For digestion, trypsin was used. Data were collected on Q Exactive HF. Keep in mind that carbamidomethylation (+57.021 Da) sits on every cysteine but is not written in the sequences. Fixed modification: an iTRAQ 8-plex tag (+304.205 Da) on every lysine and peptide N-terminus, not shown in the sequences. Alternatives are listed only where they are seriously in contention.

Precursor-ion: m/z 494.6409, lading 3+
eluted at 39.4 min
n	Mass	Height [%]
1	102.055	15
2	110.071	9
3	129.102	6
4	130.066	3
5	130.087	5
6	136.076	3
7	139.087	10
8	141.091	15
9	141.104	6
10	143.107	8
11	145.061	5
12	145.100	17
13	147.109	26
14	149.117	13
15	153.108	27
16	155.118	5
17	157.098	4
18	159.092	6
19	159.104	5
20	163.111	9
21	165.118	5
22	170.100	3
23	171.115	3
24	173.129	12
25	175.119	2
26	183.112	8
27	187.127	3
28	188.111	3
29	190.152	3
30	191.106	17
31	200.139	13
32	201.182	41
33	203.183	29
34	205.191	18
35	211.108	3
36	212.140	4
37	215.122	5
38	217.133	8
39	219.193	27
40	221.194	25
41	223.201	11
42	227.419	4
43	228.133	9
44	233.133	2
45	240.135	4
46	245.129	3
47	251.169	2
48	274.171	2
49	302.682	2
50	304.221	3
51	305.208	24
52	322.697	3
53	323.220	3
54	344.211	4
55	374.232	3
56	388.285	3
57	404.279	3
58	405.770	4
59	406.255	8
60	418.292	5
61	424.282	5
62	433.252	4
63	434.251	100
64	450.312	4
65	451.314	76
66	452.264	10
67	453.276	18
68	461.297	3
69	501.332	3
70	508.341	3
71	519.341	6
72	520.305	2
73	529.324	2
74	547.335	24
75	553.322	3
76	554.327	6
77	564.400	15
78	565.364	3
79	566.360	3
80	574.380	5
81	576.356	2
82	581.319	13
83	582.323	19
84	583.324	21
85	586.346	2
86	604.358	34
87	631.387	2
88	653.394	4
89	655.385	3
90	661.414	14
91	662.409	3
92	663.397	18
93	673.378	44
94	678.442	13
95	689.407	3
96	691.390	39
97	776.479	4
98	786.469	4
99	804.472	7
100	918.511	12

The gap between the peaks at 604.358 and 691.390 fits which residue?
gap=87.032; residue=serine (S); residue mass=87.032

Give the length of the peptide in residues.
A total of 8 residues.

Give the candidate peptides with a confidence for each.
EIGSINLK
Confidence in the match: secure

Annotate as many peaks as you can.
  434.251 b1
  451.314 y1
  673.378 b4-H2O
  691.390 b4
  604.358 b3
  547.335 b2
  305.208 tag ion
  663.397 a4
  564.400 y2
  102.055 imm. E
  661.414 y3-NH3
  678.442 y3
  918.511 b6
  406.255 a1
  804.472 b5
  519.341 a2
  776.479 a5
  786.469 b5-H2O
  586.346 b3-H2O
  576.356 a3
  529.324 b2-H2O

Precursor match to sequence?
Calculation gives m/z 494.6431, hence an error of -4.4 ppm.

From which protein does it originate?
Translocation protein SEC63 homolog (A0A8C2Y1W0), residues 280 to 287; the same sequence is also encoded elsewhere (other genes: 4).